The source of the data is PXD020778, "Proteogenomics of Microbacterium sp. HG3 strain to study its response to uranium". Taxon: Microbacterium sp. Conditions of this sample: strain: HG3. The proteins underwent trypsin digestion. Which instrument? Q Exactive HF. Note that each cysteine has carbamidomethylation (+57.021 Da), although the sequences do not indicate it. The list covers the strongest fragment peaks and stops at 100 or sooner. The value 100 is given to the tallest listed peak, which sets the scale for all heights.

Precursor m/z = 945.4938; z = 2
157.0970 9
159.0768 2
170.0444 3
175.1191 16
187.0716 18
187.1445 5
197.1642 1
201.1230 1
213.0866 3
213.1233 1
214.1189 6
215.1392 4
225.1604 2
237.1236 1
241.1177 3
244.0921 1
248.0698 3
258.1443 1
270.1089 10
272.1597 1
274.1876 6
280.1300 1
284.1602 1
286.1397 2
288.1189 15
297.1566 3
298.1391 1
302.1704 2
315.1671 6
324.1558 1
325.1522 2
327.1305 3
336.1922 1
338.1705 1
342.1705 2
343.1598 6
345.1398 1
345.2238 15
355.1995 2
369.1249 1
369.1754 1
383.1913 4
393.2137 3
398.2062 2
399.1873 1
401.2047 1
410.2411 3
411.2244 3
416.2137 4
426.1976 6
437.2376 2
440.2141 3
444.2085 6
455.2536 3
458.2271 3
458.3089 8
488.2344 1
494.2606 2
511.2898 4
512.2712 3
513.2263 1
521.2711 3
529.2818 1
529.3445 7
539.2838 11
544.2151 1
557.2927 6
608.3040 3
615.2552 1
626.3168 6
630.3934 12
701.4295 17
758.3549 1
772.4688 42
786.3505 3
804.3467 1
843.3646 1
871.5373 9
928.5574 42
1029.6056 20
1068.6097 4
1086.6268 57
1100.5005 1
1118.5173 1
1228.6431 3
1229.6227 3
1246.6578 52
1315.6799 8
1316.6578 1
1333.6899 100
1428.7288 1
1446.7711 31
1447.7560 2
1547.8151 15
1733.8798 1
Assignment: GVGETLSCGTGVAATALAVR
Reliability: high, 99%
Elemental formula: C78H136N24O28S
Monoisotopic mass: 1888.9677 Da
Mass error: +2.8 ppm
Matched intensity: 88%
Backbone bonds with an ion: 18 of 19
Protein: Diaminopimelate epimerase (dapF, A0ACD4B236)
Protein positions: 221-240
Annotation: 175.1191 y1, 274.1876 y2, 345.2238 y3, 458.3089 y4, 529.3445 y5, 630.3934 y6, 701.4295 y7, 772.4688 y8, 871.5373 y9, 928.5574 y10, 1029.6056 y11, 1086.6268 y12, 1246.6578 y13, 1333.6899 y14, 1446.7711 y15, 1547.8151 y16, 1733.8798 y18, 157.0970 b2, 214.1189 b3, 343.1598 b4, 444.2085 b5, 557.2927 b6, 1118.5173 b12, 1068.6097 y12-H2O, 1228.6431 y13-H2O, 1229.6227 y13-NH3, 1315.6799 y14-H2O, 1316.6578 y14-NH3, 325.1522 b4-H2O, 426.1976 b5-H2O, 539.2838 b6-H2O, 626.3168 b7-H2O, 786.3505 b8-H2O, 843.3646 b9-H2O, 1100.5005 b12-H2O, 315.1671 a4, 416.2137 a5, 159.0768 int(GT), 187.0716 int(GE), 187.1445 int(TL-CO), 201.1230 int(LS), 215.1392 int(TL), 248.0698 int(SC), 258.1443 int(TGV), 270.1089 int(GET-H2O), 284.1602 int(TLS-H2O), 286.1397 int(VGE), 288.1189 int(GET), 302.1704 int(TLS), 401.2047 int(GETL)